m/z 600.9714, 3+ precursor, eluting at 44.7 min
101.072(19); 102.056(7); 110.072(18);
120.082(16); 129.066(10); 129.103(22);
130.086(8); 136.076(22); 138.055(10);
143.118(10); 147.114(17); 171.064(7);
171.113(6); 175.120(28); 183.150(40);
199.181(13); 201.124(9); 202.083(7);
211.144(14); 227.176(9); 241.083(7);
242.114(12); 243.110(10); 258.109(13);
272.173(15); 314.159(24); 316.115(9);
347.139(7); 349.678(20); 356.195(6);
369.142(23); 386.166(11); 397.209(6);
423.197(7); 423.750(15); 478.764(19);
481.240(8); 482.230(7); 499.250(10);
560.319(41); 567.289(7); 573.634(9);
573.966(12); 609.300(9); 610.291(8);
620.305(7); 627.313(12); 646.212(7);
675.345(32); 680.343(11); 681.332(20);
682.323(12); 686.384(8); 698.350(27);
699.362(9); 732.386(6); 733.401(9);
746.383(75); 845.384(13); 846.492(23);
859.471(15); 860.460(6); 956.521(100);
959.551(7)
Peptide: QEQIQAM(+15.99)PLADSQAVR (confidence 99%)
PTMs: oxidation on M7
Precursor mass error: +4.9 ppm
Share of listed intensity explained: 58%
Cleavages seen: 11 of 15
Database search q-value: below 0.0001
Taxon: Homo sapiens
Labelled peaks: {"y1 +R": 175.12, "y5": 560.32, "y6 +D": 675.35, "y7 +A": 746.38, "y8 +L": 859.47, "y9 +P": 956.52, "y9^2": 478.76, "b2 +QE": 258.11, "b3 +Q": 386.17, "b4 +I": 499.25, "b5 +Q": 627.31, "b6 +A": 698.35, "b7 +M(+15.99)": 845.38, "y13-18^2": 699.36, "b2-17": 241.08, "b3-17": 369.14, "b4-18": 481.24, "b4-17": 482.23, "b5-18": 609.30, "b5-17": 610.29, "b6-18": 680.34, "a1": 101.07, "internal AV-28": 143.12, "internal AV": 171.11, "internal PL-28": 183.15, "internal PL": 211.14, "internal QAM(+15.99)": 347.14, "internal PLAD": 397.21, "E immonium": 102.06}

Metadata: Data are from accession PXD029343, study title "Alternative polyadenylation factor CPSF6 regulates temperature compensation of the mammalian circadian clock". Species sampled: Homo sapiens. The study asks how knockdown of the polyadenylation factor CPSF6 alters temperature compensation of the circadian clock in human U-2 OS cells. Control (non-silencing shRNA) and CPSF6 knockdown cells were grown at 32, 37 and 39 °C in four replicates each. Proteomes were compared alongside 3′-end RNA-seq. Experimental condition: strain: U-2 OS; material: cells. Enzymatic digestion was performed using trypsin. Acquired on Q Exactive HF with HCD.